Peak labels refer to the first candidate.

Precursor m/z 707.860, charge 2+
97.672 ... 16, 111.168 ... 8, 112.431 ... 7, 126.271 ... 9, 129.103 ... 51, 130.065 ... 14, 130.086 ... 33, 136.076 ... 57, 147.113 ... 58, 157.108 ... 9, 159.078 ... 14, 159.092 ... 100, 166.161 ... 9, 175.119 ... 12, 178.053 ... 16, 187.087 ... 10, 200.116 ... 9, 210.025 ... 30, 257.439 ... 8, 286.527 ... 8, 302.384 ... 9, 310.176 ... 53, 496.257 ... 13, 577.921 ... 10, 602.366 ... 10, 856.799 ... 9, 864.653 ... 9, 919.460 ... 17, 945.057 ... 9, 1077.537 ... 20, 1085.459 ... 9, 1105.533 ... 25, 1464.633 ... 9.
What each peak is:
147.113,y1 +K
310.176,y2 +Y
496.257,y3 +W
919.460,b8
1105.533,b9 +W
129.103,y1-H2O
130.086,y1-NH3
1077.537,y9-H2O
136.076,Imm-Y
159.092,Imm-W
Plausible peptides:
- RYLAGEQTWYK, probable, 90%
Modifications: none
Molecular formula: C66H95N17O18
Theoretical neutral mass: 1413.7041 Da
Matched intensity: 63%
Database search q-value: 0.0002
Observed mass: 1413.705 Da
Stretches of unproven order: R1-T8

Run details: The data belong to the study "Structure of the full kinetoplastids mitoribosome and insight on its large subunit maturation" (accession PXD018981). Organisms in this study: Leishmania tarentolae and Trypanosoma cruzi cruzi. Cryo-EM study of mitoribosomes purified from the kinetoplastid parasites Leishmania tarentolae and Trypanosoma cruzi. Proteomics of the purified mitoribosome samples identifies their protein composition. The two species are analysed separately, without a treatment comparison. Protein cleavage by trypsin. The experiment used Q Exactive as its mass spectrometer.